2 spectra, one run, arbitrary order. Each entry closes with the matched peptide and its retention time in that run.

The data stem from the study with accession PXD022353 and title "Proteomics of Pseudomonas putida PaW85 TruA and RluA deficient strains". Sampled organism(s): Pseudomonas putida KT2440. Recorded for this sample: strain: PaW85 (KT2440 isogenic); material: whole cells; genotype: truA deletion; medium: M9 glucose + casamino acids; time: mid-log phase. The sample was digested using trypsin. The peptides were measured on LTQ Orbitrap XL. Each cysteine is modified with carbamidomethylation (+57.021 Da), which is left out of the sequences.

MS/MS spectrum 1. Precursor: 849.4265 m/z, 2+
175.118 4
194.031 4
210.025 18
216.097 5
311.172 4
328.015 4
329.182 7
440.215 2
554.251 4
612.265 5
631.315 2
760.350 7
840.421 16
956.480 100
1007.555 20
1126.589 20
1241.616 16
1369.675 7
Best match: QSLQDGLPVEQAEQR
Confidence: 0.99
Peak annotations:
175.118 4 y1
194.031 4 none
210.025 18 none
216.097 5 b2
311.172 4 b3-H2O
328.015 4 none
329.182 7 b3
440.215 2 b4-NH3
554.251 4 b5-H2O
612.265 5 b6-NH3
631.315 2 y5
760.350 7 y6
840.421 16 precursor-H2O²⁺
956.480 100 y8
1007.555 20 none
1126.589 20 y10
1241.616 16 y11
1369.675 7 y12
Retention time: 109.1 min

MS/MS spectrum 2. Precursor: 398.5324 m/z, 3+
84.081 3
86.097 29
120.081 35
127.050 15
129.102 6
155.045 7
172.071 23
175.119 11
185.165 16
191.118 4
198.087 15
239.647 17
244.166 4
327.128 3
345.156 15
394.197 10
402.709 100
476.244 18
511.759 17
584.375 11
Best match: GNAFPNDFRR
Confidence: 0.99
Peak annotations:
84.081 3 none
86.097 29 none
120.081 35 F immonium
127.050 15 none
129.102 6 none
155.045 7 b2-NH3
172.071 23 b2
175.119 11 y1
185.165 16 none
191.118 4 none
198.087 15 none
239.647 17 y3²⁺
244.166 4 none
327.128 3 int. PND
345.156 15 none
394.197 10 y6-NH3²⁺
402.709 100 y6²⁺
476.244 18 y7²⁺
511.759 17 y8²⁺
584.375 11 none
Retention time: 82.8 min